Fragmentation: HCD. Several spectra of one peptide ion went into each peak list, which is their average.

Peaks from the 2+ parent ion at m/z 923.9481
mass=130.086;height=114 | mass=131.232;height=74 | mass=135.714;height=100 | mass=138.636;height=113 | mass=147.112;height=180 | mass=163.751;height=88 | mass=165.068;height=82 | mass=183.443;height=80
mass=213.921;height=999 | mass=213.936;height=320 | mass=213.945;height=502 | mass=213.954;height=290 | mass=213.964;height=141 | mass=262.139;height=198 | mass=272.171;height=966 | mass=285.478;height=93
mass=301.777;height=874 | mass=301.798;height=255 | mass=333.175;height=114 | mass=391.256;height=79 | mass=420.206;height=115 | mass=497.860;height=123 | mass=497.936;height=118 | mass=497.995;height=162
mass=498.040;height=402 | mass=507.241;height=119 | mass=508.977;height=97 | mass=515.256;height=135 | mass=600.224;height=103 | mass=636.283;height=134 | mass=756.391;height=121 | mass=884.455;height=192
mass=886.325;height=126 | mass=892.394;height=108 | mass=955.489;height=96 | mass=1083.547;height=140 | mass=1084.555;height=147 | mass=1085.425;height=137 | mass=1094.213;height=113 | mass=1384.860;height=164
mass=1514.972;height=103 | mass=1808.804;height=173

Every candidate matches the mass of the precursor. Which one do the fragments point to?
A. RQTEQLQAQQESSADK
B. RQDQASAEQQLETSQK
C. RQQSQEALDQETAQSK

(A)

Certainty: very strong, 99%
Peak identities: y2 = 262.139; b7 = 884.455; y1 = 147.112; b9 isotope = 1084.555; b9 = 1083.547; b4 = 515.256; y6 = 636.283; b6 = 756.391; y5 = 507.241; y4 = 420.206; y3 = 333.175; y1-NH3 = 130.086; y8 = 892.394; b8 = 955.489